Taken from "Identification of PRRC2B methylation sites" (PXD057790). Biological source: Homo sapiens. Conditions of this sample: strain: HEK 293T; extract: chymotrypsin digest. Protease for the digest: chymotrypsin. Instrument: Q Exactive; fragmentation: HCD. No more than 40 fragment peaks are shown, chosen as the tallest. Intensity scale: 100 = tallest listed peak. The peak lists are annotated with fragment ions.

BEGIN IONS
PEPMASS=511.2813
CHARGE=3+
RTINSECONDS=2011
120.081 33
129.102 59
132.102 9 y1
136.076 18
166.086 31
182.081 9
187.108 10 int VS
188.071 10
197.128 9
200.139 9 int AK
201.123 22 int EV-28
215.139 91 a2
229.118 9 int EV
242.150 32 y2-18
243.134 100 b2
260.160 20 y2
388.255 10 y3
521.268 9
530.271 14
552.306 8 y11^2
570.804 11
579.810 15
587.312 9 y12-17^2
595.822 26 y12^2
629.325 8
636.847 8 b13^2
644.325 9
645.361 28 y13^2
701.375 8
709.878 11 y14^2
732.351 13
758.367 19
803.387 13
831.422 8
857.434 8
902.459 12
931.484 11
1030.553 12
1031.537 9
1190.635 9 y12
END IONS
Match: IEVSGSSAKDVAKQL, secure
Modified residues: none; Formula: C65H114N18O24; Precursor mass error: -2.1 ppm; Bond coverage: 7 of 14; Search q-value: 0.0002; Neutral mass: 1530.822 Da